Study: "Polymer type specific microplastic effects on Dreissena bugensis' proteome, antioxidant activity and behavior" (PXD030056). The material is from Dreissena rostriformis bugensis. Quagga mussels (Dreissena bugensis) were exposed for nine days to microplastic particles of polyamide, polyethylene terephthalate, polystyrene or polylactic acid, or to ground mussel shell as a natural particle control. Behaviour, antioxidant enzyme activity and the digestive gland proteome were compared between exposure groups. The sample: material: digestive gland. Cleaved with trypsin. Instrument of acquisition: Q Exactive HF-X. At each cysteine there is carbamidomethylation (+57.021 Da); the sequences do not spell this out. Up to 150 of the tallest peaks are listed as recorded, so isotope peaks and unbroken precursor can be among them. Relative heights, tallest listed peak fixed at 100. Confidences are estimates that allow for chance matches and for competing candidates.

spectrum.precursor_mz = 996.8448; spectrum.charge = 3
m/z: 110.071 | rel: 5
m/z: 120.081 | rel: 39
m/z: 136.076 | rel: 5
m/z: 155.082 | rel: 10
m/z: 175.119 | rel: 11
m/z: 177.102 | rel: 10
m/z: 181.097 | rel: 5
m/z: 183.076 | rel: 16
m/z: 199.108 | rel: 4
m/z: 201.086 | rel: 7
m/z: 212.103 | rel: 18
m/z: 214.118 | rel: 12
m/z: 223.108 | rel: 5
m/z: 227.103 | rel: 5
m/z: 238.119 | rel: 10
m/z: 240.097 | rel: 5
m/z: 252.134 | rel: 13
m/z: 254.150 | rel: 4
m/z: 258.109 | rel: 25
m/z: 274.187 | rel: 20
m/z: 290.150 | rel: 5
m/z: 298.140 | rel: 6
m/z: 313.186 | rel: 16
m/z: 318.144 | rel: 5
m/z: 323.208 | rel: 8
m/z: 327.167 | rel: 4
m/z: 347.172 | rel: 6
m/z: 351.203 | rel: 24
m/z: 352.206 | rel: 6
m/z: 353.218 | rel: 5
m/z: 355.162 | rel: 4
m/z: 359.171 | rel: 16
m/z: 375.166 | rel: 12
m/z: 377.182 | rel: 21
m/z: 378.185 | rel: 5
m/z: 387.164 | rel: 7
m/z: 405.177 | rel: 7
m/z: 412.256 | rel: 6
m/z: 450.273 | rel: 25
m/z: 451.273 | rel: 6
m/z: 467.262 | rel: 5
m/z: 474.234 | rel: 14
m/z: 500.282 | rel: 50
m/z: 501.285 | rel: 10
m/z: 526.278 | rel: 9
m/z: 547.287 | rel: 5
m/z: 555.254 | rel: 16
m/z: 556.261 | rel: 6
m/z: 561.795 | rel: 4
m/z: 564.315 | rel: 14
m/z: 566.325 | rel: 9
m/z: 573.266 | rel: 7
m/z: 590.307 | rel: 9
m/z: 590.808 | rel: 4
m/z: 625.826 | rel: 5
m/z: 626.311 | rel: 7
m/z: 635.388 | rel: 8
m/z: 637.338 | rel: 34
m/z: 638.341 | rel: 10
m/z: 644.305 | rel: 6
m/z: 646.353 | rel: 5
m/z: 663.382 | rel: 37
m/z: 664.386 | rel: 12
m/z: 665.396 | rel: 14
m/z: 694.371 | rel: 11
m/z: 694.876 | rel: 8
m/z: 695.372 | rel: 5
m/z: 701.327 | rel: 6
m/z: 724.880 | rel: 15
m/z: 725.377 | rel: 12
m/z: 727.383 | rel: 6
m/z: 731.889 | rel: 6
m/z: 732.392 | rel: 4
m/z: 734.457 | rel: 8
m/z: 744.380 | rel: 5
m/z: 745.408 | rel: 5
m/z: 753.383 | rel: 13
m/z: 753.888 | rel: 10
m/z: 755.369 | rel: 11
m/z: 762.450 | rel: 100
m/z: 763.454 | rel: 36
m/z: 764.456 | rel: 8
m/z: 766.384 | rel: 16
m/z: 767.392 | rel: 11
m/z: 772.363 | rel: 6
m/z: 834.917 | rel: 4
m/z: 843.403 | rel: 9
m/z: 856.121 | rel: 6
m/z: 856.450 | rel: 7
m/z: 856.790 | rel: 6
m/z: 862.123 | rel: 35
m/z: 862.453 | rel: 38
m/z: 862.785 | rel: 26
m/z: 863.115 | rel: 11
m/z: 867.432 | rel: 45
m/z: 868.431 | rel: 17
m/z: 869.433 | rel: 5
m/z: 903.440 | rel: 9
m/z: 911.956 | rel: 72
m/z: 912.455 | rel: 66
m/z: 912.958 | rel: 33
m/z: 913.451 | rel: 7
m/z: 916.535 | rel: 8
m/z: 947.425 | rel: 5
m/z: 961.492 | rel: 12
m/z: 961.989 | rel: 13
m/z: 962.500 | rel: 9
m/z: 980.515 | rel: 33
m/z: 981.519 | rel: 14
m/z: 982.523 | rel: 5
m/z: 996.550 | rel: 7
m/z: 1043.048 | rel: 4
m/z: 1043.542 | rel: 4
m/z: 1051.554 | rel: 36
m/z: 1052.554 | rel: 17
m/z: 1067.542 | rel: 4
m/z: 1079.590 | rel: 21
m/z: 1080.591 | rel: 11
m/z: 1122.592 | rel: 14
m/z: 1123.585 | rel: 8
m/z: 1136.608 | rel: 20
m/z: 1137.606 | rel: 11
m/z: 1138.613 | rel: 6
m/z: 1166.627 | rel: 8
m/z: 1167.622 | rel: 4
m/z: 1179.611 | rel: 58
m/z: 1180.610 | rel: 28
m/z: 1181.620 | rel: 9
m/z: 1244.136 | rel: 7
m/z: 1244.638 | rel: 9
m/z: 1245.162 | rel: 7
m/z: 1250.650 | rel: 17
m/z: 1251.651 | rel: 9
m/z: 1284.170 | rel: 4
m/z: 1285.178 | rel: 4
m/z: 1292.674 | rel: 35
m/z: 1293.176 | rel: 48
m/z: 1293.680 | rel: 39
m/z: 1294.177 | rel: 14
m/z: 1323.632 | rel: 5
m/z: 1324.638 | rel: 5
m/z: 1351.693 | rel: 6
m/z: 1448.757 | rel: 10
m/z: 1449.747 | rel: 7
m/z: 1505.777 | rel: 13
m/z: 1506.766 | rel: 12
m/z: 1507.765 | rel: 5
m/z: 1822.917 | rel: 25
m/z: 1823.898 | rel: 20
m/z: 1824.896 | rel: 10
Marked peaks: none made
Proposed peptide: no peptide assigned
Precursor neutral mass: 2987.513 Da